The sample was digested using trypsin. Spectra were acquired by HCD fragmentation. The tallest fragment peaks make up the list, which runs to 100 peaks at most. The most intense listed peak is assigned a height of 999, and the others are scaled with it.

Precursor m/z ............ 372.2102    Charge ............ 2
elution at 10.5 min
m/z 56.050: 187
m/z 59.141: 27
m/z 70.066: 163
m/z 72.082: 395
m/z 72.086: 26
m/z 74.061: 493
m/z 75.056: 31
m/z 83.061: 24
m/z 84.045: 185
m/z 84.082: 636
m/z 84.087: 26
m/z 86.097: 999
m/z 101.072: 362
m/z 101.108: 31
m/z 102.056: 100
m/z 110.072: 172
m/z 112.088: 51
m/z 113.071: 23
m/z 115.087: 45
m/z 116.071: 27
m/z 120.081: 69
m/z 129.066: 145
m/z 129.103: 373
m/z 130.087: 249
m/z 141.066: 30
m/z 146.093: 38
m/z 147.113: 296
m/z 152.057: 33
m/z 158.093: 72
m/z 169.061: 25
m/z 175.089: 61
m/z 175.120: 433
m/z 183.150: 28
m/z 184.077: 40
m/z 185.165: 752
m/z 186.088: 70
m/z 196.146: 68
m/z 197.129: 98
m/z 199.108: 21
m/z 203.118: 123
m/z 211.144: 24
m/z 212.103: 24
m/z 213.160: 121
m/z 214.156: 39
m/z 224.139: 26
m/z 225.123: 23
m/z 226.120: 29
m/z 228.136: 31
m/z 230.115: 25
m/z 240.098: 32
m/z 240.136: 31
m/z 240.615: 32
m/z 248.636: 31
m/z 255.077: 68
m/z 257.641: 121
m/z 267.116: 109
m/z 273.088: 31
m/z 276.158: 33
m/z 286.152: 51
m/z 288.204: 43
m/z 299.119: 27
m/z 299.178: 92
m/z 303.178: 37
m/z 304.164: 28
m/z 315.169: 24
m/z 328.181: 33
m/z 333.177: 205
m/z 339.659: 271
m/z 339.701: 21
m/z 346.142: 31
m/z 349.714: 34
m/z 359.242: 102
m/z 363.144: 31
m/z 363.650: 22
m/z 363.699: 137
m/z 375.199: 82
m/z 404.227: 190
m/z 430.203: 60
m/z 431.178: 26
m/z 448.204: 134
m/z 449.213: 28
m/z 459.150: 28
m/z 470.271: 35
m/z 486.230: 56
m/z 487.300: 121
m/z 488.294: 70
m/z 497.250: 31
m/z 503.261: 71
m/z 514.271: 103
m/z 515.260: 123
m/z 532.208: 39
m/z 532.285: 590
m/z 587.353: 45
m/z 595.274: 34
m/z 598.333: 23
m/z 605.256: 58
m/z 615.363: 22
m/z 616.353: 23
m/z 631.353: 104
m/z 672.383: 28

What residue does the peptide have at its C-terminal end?
R, that is, arginine.

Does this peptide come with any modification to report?
No, there is none to report.

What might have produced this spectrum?
AGQQALR - firm

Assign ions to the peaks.
- y(1) +R, 175.120
- y(2) +L, 288.204
- y(3) +A, 359.242
- y(4) +Q, 487.300
- y(5) +Q, 615.363
- y(6) +G, 672.383
- b(2) +AG, 129.066
- y(1)-NH3, 158.093
- y(4)-NH3, 470.271
- y(5)-NH3, 598.333
- y(6)-NH3^2, 328.181
- b(3)-NH3, 240.098
- a(2), 101.072
- prec-NH3^2, 363.699
- Imm-Q-NH3, 84.045
- Imm-L/I, 86.097
- Imm-R-NH3, 112.088

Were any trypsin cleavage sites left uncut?
No.

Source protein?
Stalled ribosome sensor GCN1 (GCN1, Q92616), residues 1557 to 1563.

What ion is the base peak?
At m/z 86.097 the ion is Imm-L/I, which denotes the immonium ion of leucine or isoleucine.